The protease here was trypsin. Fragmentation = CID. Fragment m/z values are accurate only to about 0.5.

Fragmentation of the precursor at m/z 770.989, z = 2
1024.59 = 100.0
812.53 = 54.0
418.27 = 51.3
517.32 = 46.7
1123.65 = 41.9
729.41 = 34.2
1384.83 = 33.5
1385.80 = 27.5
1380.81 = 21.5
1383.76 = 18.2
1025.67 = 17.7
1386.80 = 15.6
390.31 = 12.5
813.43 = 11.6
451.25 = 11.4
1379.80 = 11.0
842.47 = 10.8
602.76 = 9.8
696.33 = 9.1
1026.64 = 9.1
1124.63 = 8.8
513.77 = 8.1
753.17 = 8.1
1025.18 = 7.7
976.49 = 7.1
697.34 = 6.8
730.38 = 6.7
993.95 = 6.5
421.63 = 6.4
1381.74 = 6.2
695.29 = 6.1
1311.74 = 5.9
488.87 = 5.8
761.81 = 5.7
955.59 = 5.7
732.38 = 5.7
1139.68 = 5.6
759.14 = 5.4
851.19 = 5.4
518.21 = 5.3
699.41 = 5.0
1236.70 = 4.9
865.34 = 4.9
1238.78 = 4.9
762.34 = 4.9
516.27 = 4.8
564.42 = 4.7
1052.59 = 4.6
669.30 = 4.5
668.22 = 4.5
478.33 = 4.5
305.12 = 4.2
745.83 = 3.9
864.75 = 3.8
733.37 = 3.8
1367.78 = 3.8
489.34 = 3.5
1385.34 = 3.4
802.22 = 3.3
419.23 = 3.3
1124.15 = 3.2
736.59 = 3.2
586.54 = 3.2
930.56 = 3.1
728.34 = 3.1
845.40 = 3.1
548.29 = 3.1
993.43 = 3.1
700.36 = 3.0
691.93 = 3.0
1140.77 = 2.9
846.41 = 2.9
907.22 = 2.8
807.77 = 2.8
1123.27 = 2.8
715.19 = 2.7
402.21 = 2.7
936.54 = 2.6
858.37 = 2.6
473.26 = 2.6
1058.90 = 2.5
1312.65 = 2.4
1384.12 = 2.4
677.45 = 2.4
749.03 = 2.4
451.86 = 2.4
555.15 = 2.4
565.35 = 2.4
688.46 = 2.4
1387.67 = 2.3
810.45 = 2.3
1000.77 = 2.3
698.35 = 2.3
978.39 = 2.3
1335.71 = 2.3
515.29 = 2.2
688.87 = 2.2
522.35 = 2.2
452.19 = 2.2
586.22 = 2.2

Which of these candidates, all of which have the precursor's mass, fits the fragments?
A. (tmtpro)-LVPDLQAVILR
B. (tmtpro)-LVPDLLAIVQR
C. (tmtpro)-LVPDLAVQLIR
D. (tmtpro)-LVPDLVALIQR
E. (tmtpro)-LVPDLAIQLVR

The answer is (tmtpro)-LVPDLLAIVQR, option B. Matched fragment ions of the b and y series: 9 for A, 15 for B, 9 for C, 9 for D and 10 for E.

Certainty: firm
Fragment ions: 402.21: y3; 515.29: y4; 699.41: y6; 812.53: y7; 1024.59: y9; 1123.65: y10; 418.27: b1; 517.32: b2; 729.41: b4; 842.47: b5; 955.59: b6; 1026.64: b7; 1139.68: b8; 1238.78: b9; 390.31: a1; 489.34: a2; 419.23: b1 13C; 518.21: b2 13C; 730.38: b4 13C; 813.43: y7 13C; 1140.77: b8 13C